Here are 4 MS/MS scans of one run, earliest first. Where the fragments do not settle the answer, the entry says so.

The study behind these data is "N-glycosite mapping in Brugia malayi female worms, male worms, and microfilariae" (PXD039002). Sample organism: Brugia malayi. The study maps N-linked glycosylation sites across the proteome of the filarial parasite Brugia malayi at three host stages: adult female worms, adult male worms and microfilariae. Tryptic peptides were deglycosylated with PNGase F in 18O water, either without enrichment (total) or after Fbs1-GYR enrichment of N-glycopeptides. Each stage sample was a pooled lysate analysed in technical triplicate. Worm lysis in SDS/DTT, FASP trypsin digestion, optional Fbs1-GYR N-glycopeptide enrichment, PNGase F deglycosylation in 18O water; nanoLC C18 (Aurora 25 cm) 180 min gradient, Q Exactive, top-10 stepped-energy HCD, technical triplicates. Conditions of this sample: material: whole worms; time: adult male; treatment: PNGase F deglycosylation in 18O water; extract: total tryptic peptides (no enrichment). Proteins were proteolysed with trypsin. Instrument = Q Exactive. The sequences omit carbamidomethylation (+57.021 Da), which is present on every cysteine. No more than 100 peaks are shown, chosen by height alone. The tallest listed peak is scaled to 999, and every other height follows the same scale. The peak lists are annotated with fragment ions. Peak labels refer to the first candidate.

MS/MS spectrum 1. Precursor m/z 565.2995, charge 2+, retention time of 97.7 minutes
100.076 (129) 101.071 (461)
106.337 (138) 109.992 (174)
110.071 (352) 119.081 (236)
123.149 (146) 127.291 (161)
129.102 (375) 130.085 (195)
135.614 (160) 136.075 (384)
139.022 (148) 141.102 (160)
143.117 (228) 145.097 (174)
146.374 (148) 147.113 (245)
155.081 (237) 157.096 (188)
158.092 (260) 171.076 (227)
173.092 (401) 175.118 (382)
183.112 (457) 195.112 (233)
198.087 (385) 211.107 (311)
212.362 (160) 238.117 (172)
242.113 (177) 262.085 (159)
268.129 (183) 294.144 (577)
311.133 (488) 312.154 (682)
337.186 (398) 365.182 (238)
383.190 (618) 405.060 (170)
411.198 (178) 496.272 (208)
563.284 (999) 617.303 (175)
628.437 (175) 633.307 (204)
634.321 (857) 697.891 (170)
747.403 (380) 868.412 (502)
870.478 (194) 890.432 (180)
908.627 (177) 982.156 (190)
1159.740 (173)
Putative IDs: not identified

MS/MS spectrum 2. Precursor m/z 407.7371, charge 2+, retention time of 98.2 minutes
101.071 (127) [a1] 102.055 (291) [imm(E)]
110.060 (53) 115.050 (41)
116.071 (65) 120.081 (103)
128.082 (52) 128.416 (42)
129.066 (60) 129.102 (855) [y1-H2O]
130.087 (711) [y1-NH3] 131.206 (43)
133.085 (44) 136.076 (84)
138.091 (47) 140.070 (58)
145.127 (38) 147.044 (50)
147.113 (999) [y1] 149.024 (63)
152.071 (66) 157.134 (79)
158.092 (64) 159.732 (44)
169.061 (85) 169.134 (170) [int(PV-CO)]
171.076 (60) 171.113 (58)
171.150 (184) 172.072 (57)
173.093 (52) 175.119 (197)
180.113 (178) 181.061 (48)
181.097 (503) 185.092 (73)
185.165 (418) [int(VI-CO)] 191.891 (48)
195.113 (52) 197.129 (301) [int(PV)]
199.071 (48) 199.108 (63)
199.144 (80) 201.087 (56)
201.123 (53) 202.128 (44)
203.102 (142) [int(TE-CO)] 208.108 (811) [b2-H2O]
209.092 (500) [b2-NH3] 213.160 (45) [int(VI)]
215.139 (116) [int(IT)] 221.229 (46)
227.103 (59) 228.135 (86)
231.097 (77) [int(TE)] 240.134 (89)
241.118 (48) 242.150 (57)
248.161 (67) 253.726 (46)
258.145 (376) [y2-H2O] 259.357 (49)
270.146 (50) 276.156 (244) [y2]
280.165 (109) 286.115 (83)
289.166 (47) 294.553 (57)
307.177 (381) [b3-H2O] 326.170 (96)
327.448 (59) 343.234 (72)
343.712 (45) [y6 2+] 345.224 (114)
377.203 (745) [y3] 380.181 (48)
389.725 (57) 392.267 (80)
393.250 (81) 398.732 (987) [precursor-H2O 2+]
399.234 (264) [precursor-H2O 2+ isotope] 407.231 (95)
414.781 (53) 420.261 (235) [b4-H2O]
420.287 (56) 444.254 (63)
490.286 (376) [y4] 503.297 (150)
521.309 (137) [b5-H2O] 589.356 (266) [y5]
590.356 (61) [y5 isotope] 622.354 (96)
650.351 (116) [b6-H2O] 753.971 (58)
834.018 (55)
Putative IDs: {"QPVITEK": "98%"}
Precursor mass error: +0.0 ppm

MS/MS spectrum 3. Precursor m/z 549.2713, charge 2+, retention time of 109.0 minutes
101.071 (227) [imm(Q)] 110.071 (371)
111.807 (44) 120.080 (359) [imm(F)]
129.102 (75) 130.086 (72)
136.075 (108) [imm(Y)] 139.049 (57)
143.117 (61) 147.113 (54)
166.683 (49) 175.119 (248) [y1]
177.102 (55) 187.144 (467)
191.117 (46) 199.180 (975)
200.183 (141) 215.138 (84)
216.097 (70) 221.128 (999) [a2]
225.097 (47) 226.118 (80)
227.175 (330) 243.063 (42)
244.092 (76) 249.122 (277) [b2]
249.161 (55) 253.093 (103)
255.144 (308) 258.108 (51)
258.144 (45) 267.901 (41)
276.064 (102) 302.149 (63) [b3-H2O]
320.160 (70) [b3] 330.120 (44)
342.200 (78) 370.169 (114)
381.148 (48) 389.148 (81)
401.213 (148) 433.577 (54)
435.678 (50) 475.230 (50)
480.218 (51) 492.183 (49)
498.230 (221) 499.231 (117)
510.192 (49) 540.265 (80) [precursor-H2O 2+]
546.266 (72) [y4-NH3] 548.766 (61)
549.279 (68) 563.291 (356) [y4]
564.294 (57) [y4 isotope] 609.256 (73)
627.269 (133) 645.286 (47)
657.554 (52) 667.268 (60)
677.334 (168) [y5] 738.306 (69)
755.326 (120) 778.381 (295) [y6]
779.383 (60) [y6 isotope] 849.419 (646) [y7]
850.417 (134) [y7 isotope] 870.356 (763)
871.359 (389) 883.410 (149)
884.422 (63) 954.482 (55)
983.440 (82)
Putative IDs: {"TFATNPQYR": "90%"}
Precursor mass error: -1.9 ppm
Likely also present: LIDQEGADHV/2 at m/z 548.77, with 227.18 -> b2; 255.14 -> y2; 342.20 -> b3; 370.17 -> y3; 498.23 -> y5; 627.27 -> y6; 755.33 -> y7; 870.36 -> y8; 983.44 -> y9

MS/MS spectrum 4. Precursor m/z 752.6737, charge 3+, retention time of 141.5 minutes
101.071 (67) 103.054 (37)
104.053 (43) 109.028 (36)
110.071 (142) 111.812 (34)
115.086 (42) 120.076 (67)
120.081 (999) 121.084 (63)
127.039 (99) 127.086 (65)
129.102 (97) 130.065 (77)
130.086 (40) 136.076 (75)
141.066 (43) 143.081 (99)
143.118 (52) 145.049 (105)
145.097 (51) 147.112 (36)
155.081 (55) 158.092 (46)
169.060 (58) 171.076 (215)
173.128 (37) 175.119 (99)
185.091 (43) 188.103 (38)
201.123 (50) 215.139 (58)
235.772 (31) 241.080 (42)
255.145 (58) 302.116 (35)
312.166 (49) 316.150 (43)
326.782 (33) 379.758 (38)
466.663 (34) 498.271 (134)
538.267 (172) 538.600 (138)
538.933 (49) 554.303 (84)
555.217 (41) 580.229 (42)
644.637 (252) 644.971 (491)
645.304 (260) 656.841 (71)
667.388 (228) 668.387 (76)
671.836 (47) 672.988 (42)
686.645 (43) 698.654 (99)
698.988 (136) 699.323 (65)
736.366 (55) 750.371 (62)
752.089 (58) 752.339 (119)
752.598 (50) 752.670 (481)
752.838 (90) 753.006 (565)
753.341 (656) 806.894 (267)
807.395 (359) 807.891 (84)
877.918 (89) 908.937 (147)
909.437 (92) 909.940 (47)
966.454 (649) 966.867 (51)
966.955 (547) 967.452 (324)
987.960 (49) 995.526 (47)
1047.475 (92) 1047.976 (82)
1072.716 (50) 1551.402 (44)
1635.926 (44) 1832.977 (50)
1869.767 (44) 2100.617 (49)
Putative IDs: no reliable match